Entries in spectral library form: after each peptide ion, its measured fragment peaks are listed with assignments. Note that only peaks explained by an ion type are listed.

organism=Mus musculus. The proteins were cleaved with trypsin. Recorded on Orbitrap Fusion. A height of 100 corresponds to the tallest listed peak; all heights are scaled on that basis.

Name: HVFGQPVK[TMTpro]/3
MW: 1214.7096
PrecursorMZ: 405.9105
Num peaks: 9
110.072 79 Imm-H
209.140 93 a2
237.135 61 b2
305.215 45 cleaved tag
366.194 27 b3-H2O
384.203 19 b3
441.227 20 b4
451.321 100 y1
550.391 19 y2
Estimated confidence: near certain

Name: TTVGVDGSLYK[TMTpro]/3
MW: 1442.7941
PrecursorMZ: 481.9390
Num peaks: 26
136.076 100 Imm-Y
157.098 12 internal VG
173.056 2 internal DG
173.129 7 internal TV-CO
175.108 13 a2
185.093 13 b2-H2O
201.124 3 internal TV
203.104 11 b2
240.135 5 internal TVG-H2O
242.078 5 internal DGS-H2O
256.167 3 internal VGV
258.146 5 internal TVG
260.089 5 internal DGS
272.125 6 internal GVD
284.162 8 b3-H2O
305.216 8 cleaved tag
307.697 3 y2++
329.147 4 internal GVDG
341.184 7 b4-H2O
359.194 9 b4
371.194 6 internal VGVD
440.252 3 b5-H2O
451.322 96 y1
458.263 3 b5
614.385 49 y2
727.470 4 y3
Estimated confidence: near certain

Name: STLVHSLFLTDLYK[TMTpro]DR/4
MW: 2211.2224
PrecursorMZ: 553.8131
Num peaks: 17
110.072 97 Imm-H
120.081 77 Imm-F
161.092 100 a2
175.119 61 y1
189.087 24 b2
225.099 36 internal HS
237.135 17 internal VH
443.260 19 y4++
499.803 63 y5++
557.318 30 y6++
607.321 18 b6-H2O
607.840 82 y7++
625.333 17 b6
720.406 18 b7-H2O
737.916 20 y9++
738.418 26 b7
837.977 17 y11++
Estimated confidence: near certain

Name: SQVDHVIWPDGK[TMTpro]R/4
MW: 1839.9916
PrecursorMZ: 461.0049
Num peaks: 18
110.072 76 Imm-H
159.092 91 Imm-W
175.119 32 y1
209.140 25 internal HV-CO
216.099 42 b2
225.099 25 internal DH-CO
237.135 14 internal HV
253.094 45 internal DH
332.726 100 y3++
352.163 73 internal VDH
438.766 44 y5++
531.806 38 y6++
539.260 15 a5
567.253 21 b5
588.348 59 y7++
637.882 37 y8++
666.322 13 b6
876.527 14 y5
Estimated confidence: near certain

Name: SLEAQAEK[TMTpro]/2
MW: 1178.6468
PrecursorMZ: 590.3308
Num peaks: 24
172.109 3 internal AQ-CO
173.093 6 internal EA-CO
173.129 100 a2
183.077 16 internal EA-H2O
200.104 14 internal AQ
201.088 7 internal EA
201.124 60 b2
243.135 4 internal LE
305.216 8 cleaved tag
311.137 20 internal EAQ-H2O
312.157 6 b3-H2O
329.147 4 internal EAQ
330.168 24 b3
381.230 7 y4-H2O++
401.205 5 b4
451.322 52 y1
562.355 12 y2-H2O
580.366 46 y2
633.391 3 y3-H2O
651.404 52 y3
761.454 4 y4-H2O
762.437 9 y4-NH3
779.465 9 y4
850.501 6 y5
Estimated confidence: near certain